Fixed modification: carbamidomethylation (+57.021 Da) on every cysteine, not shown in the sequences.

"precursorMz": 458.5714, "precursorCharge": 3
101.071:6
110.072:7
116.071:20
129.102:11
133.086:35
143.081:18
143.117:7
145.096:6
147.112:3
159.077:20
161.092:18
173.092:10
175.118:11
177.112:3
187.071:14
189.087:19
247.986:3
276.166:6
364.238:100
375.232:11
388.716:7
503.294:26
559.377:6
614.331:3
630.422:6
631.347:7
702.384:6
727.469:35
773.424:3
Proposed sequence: DALTAEAAQQVTR (prob. 99%)
Mods: none
Formula: C56H96N18O22
Calculated monoisotopic mass: 1372.6947 Da
Error: -1.7 ppm
Bonds covered: 8 of 12
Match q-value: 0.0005
Precursor neutral mass: 1372.692 Da
Residues whose order the peaks leave open: D1-A2, L3-E6
Assignments: y4 (503.29), a2 (159.08), b2 (187.07), y3 (375.23), y1 (175.12), y5 (631.35), imm Q (101.07), y2 (276.17), y6 (702.38), y7 (773.42), y5-NH3 (614.33)

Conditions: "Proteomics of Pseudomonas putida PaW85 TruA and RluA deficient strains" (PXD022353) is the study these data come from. Material from Pseudomonas putida KT2440 was analysed. The sample: strain: PaW85 (KT2440 isogenic); material: whole cells; genotype: truA deletion; medium: M9 glucose + casamino acids; time: mid-log phase. The enzyme used for digestion was trypsin. Data acquired on LTQ Orbitrap XL.